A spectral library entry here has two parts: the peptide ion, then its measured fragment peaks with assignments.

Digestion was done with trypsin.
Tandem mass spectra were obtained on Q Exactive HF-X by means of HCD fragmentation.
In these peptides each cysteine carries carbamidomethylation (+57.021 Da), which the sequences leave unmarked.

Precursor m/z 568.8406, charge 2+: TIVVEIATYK
101.073 5
129.104 7 y1-H2O
147.115 8 y1
157.099 7
167.083 5
171.151 6
185.095 16
185.167 100
187.147 69 a2
201.126 7
213.163 45
215.142 28 b2
229.122 7
261.160 7
280.170 8
298.180 9 y5 2+
411.238 4
461.277 7
464.783 67
482.268 4 y4
532.316 15
596.357 5
631.386 19
695.351 7
696.352 11
697.351 12
724.392 5 y6
725.400 8
744.472 16
823.475 5 y7
824.478 14
825.389 10
826.395 16
831.503 21
922.539 6 y8
923.541 24
924.467 19
925.467 38
928.558 35
1038.549 4
Reliability: very strong, 99%

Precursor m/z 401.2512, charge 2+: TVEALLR
101.073 7
102.057 2 Imm-E
103.041 2
120.083 8
128.109 4
129.104 12
130.088 5
136.078 5
147.115 13
155.120 2
158.095 2 y1-NH3
173.131 100 a2
175.122 29 y1
185.167 2
187.111 15
199.183 4 int(LL-CO)
201.090 2 int(EA)
201.126 23 b2
215.106 2
227.179 3 int(LL)
229.121 2 int(VE)
231.117 4
246.185 4
260.201 4
270.149 2
271.180 6 y2-NH3
288.208 4 y2
314.176 3 int(EAL)
327.207 2
366.256 2
384.267 4 y3-NH3
409.249 3
410.252 4
472.331 20 y4
524.341 2
559.355 3
583.363 6 y5-H2O
586.402 5
601.375 79 y5
700.447 4 y6
Reliability: very strong, 98%

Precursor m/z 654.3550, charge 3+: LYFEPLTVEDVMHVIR
120.083 26 Imm-F
136.078 83 Imm-Y
173.131 6 int(TV-CO)
175.121 10 y1
183.152 31 int(PL-CO)
201.126 23 int(TV)
211.147 23 int(PL)
229.122 12 int(VE)
249.128 18 int(FE-CO)
249.163 100 a2
277.122 23 int(FE)
277.158 55 b2
283.148 11 int(YF-CO)
288.207 8 y2
294.186 11 int(PLT-H2O)
311.144 7 int(YF)
312.196 19 int(PLT)
387.278 9 y3
392.189 5
393.255 8
405.218 7
423.231 5
424.229 12 b3
470.265 9
524.338 17 y4
549.300 6 y9 2+
599.825 19 y10 2+
656.373 12 y11 2+
695.888 12 y12-H2O 2+
704.894 68 y12 2+
754.449 12 y6
760.410 10 y13-H2O 2+
869.479 18 y7
984.562 7
998.522 36 y8
1097.592 23 y9
1198.640 32 y10
1228.687 7
1311.723 6 y11
1408.783 9 y12
Reliability: very strong, 99%

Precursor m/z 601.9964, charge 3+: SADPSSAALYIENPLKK
120.083 8
129.104 19 y1-H2O
131.083 100 a2
136.078 22 Imm-Y
147.115 13 y1
159.079 77 b2
173.131 7
185.095 16 int(PS)
201.126 7
202.122 7
213.090 7 int(DP)
215.142 13
249.163 8
254.118 7
274.107 33 b3
275.211 7 y2
300.943 7
343.163 7
414.203 14 int(PSSAA)
485.352 16 y4
510.963 19 y14 3+
527.290 13 int(PSSAAL)
529.231 11
573.382 7
588.344 10
599.396 12 y5
642.318 7
659.381 13
673.898 8 y12 2+
717.414 14 y13 2+
728.441 19 y6
765.940 38 y14 2+
790.433 11
823.457 11 y15 2+
841.527 25 y7
863.438 8
962.569 6
1004.590 34 y8
1117.676 17 y9
1188.712 11 y10
Reliability: very strong, 99%